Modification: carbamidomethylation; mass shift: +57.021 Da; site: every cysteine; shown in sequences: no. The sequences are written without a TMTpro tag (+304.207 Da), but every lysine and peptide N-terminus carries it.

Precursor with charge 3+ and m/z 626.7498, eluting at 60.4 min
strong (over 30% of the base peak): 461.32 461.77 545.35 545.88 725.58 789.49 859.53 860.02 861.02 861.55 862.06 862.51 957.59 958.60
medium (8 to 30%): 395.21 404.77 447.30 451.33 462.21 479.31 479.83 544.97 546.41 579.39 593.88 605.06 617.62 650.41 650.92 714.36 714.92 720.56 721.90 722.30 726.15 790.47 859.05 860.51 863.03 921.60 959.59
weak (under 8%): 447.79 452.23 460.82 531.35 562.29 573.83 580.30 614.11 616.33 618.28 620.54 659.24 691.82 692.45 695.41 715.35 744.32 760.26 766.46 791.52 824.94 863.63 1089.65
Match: KALPAPIQK
Assignment confidence: 99%
Mods: only the fixed ones | Theoretical neutral mass: 1877.2284 Da | Precursor mass error: -0.4 ppm | Explained intensity: 42% | Measured neutral mass: 1877.228 Da | Specificity: one end was not made by the enzyme | Residues the ladder does not order: K1-A2, P4-A5
Peaks accounted for: 395.21 is y4^2; 404.77 is b2^2; 451.33 is y1; 452.23 is y1+i; 461.32 is b3^2; 479.31 is y6^2; 545.35 is b5^2; 579.39 is y2; 580.30 is y2+i; 593.88 is b6^2; 650.41 is b7^2; 692.45 is y3; 714.92 is b8^2; 789.49 is y4; 790.47 is y4+i; 921.60 is b3; 957.59 is y6; 958.60 is y6+i; 1089.65 is b5

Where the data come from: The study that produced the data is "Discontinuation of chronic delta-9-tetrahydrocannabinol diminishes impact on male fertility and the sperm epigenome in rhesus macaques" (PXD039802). Taxon: Macaca mulatta. Sample details: run type: fraction series; material: seminal fluid; mixed conditions: pre-THC, moderate THC, heavy THC and post-discontinuation samples plus pooled reference. Peptides were generated by digestion with trypsin. Spectrometer: Orbitrap Fusion. Fragments were measured at unit resolution, so match them within 0.5 m/z.